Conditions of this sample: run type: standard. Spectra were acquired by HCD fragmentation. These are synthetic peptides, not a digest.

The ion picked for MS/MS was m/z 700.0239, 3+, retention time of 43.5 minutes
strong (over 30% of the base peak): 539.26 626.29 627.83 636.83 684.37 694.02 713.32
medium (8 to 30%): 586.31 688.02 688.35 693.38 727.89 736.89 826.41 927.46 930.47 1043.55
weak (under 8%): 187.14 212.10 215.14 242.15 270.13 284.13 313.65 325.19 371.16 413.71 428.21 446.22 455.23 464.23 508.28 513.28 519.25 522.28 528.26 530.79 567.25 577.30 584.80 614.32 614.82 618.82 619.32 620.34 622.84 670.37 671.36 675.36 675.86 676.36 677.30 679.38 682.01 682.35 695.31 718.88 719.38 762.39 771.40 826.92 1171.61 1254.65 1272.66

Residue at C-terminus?
Glutamine, i.e. Q.

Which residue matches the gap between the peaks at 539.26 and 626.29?
The step is 87.03; serine (S) has residue mass 87.03 and matches it.

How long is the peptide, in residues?
Length: 20 residues.

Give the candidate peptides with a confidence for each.
* SGTTVLHAYLQTLSSPASHQ (prob. 0.99)

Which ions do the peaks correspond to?
internal-TL-CO: 187.14
internal-TL: 215.14
internal-LQ: 242.15
y(5)++: 270.13
y(2): 284.13
y(6)++: 313.65
y(3): 371.16
y(8)++: 413.71
b(5)-H2O: 428.21
b(5): 446.22
y(9)-H2O++: 455.23
y(9)++: 464.23
b(10)-H2O++: 513.28
y(10)-H2O++: 519.25
b(10)++: 522.28
y(10)++: 528.26
y(5): 539.26
b(11)-H2O++: 577.30
y(11)++: 584.80
b(11)++: 586.31
y(6): 626.29
b(12)-H2O++: 627.83
b(12)++: 636.83
b(13)-H2O++: 684.37
b(13)++: 693.38
precursor-H2O+++: 694.02
y(7)-H2O: 695.31
y(7): 713.32
b(14)-H2O++: 727.89
b(14)++: 736.89
b(15)-H2O++: 771.40
y(8): 826.41
y(15)++: 826.92
y(9): 927.46
b(9): 930.47
b(10): 1043.55
b(11): 1171.61
b(12)-H2O: 1254.65
b(12): 1272.66

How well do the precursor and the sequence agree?
Against the calculated m/z of 700.0236, the error is +0.4 ppm.

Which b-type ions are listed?
b5, b9, b10, b11, b12, b13 and b14.

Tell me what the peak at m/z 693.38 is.
m/z 693.38 is identified as b(13)++, representing the first 13 residues (SGTTVLHAYLQTL), charge 2+.

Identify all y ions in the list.
y2, y3, y5, y6, y7, y8, y9, y10, y11 and y15.